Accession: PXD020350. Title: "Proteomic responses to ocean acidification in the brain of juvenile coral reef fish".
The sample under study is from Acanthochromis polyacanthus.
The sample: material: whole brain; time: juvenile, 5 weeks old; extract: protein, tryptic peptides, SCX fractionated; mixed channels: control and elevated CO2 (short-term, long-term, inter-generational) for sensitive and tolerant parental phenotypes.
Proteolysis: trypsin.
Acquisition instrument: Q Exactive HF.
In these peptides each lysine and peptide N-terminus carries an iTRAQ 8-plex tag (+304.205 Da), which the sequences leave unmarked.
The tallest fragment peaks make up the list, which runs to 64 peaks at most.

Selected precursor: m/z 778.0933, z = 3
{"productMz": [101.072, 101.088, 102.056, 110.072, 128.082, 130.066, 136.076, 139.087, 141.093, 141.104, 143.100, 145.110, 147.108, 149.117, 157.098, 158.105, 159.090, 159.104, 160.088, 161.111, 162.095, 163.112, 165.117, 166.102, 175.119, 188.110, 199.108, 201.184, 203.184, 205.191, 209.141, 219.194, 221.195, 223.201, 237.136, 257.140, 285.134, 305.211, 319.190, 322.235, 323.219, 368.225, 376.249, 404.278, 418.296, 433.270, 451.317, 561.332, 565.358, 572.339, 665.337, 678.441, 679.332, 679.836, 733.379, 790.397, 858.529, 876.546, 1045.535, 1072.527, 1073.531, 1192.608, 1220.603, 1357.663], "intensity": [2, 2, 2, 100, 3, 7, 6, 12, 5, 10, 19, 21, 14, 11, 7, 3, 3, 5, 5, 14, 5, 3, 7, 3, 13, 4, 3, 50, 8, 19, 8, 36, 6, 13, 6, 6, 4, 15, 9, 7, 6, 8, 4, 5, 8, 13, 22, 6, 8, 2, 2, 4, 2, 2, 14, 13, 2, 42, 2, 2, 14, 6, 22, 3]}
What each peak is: 451.32 is y1 +K, 565.36 is y2 +N, 678.44 is y3 +L, 876.55 is y5 +PT, 433.27 is b1 +Q, 561.33 is b2 +Q, 733.38 is b4 +GD, 790.40 is b5 +G, 1073.53 is b7 +PW, 1220.60 is b8 +F, 1357.66 is b9 +H, 679.33 is b9(2+), 858.53 is y5-18, 1045.54 is a7, 1192.61 is a8, 101.07 is imm(Q), 110.07 is imm(H), 159.09 is imm(W), 305.21 is whole tag, 679.84 is b9(2+) 13C
Rank 1: QQGDGPWFHVPTLNK
Match confidence: very high, 99%
Competing matches: none found
Modifications: only the fixed ones
Chemical formula: C93[13C]14H162N28[15N]2O28
Calculated mass: 2331.2585 Da
Precursor error: -0.2 ppm
Share of listed intensity explained: 43%
Backbone bonds with an ion: 11 of 14
Protein's organism: Acanthochromis polyacanthus
Order not shown by the fragments: G3-D4, P6-W7, P11-T12